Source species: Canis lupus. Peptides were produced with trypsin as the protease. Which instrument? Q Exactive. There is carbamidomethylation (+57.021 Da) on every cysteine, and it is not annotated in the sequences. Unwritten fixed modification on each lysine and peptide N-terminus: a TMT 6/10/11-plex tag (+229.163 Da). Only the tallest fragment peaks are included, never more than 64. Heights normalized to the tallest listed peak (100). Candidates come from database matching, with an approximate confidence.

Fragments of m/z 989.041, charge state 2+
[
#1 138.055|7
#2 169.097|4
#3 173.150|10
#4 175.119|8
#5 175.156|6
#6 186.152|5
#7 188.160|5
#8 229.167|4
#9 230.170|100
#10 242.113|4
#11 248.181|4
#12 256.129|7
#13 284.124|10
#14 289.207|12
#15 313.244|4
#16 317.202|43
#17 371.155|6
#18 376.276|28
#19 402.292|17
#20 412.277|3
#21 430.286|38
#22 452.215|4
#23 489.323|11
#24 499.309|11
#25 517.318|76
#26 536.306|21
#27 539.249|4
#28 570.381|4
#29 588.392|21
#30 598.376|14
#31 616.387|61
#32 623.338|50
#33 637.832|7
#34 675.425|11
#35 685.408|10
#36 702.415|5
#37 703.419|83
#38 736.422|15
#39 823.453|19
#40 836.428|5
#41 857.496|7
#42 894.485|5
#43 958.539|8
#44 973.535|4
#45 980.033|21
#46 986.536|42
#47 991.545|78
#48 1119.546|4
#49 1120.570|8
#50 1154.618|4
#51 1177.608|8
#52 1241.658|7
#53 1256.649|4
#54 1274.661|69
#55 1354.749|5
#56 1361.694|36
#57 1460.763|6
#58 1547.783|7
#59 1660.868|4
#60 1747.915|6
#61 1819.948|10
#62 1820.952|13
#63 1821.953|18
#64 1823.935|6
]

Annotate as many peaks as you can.
376.276 -> y1 +K, 536.306 -> y2 +C, 623.338 -> y3 +S, 736.422 -> y4 +I, 823.453 -> y5 +S, 894.485 -> y6 +A, 991.545 -> y7 +P, 1177.608 -> y9 +GE, 1274.661 -> y10 +P, 637.832 -> y10^2, 1361.694 -> y11 +S, 1460.763 -> y12 +V, 1547.783 -> y13 +S, 1660.868 -> y14 +L, 317.202 -> b1 +S, 430.286 -> b2 +L, 517.318 -> b3 +S, 616.387 -> b4 +V, 703.419 -> b5 +S, 857.496 -> b7 +PG, 986.536 -> b8 +E, 1154.618 -> b10 +PA, 1241.658 -> b11 +S, 1354.749 -> b12 +I, 973.535 -> y7-H2O, 1256.649 -> y10-H2O, 412.277 -> b2-H2O, 499.309 -> b3-H2O, 598.376 -> b4-H2O, 685.408 -> b5-H2O, 289.207 -> a1, 402.292 -> a2, 489.323 -> a3, 588.392 -> a4, 675.425 -> a5, 958.539 -> a8, 980.033 -> precursor-H2O^2, 169.097 -> int. PA, 242.113 -> int. SPG, 256.129 -> int. PAS, 284.124 -> int. PGE, 371.155 -> int. SPGE, 452.215 -> int. PGEPA, 539.249 -> int. PGEPAS, 230.170 -> whole tag

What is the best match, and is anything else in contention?
1) SLSVSPGEPASISCK (0.99)

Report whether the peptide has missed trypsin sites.
No missed sites.

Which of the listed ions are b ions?
b1, b2, b3, b4, b5, b7, b8, b10, b11 and b12.

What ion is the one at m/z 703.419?
m/z 703.419 is due to b5, that is, the first 5 residues (SLSVS), charge 1+.